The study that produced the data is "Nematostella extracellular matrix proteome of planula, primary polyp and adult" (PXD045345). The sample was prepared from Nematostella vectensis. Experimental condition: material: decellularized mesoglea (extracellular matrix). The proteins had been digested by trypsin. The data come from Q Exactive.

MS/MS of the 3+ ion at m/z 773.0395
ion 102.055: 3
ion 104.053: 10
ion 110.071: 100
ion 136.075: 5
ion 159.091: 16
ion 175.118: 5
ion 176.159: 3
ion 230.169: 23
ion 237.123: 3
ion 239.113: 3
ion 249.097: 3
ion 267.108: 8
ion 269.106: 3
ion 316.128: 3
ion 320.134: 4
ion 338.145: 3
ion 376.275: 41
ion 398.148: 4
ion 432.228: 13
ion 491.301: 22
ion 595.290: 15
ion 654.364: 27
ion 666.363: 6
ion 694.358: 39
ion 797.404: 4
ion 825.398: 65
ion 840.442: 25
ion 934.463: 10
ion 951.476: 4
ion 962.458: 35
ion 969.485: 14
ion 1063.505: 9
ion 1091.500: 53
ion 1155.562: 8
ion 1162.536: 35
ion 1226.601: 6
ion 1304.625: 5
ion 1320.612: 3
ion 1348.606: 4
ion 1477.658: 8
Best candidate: [TMT6plex]-SDYVMHEAWEWYDK[TMT6plex]
Confidence in the match: 99%
Other contenders: none close
Mods: a TMT 6/10/11-plex tag on the N-terminus and a TMT 6/10/11-plex tag on K14
Molecular formula: C102[13C]8H151N21[15N]2O30S
Theoretical neutral mass: 2316.0927 Da
Mass error: +1.7 ppm
Explained intensity: 98%
Cleavages seen: 12 of 13
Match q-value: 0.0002
Observed mass: 2316.097 Da
Matched peaks: Imm-E = 102.055 | Imm-M = 104.053 | Imm-H = 110.071 | Imm-Y = 136.075 | Imm-W = 159.091 | tag ion = 230.169 | internal HE-CO = 239.113 | internal HE-H2O = 249.097 | internal HE = 267.108 | internal MH = 269.106 | internal WE = 316.128 | internal HEA-H2O = 320.134 | internal HEA = 338.145 | y1 = 376.275 | internal MHE = 398.148 | b2 = 432.228 | y2 = 491.301 | b3 = 595.290 | y3 = 654.364 | a4 = 666.363 | b4 = 694.358 | a5 = 797.404 | b5 = 825.398 | y4 = 840.442 | a6 = 934.463 | y5-H2O = 951.476 | b6 = 962.458 | y5 = 969.485 | a7 = 1063.505 | b7 = 1091.500 | y6 = 1155.562 | b8 = 1162.536 | y7 = 1226.601 | a9 = 1320.612 | b9 = 1348.606 | b10 = 1477.658